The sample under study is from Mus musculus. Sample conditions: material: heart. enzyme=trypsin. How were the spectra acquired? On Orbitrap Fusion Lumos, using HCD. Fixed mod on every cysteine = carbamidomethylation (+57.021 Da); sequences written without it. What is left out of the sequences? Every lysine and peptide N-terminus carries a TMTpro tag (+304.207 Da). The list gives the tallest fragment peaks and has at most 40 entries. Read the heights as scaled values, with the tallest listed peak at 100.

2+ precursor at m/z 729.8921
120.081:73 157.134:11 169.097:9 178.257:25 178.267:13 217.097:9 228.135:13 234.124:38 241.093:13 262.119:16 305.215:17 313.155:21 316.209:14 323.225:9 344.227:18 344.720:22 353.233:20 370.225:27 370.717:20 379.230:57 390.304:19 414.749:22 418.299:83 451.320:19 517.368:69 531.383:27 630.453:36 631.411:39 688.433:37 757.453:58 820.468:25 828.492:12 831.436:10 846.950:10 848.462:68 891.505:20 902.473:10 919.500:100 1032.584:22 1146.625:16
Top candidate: LVNGCALNFF
Chance of being right: 99%
Share of listed intensity explained: 61%; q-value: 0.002; Taxon: Mus musculus; Neutral mass: 1457.770 Da; Peptide ends: one end was not made by the enzyme; Order not shown by the fragments: none
Marked peaks:
  313.16 y2
  418.30 b1
  517.37 b2
  631.41 b3
  688.43 b4
  848.46 b5
  919.50 b6
  1032.58 b7
  1146.63 b8
  831.44 b5-17
  902.47 b6-17
  390.30 a1
  820.47 a5
  891.51 a6
  228.14 internal LN
  234.12 internal NF-28
  262.12 internal NF
  120.08 imm. F
  305.22 tag ion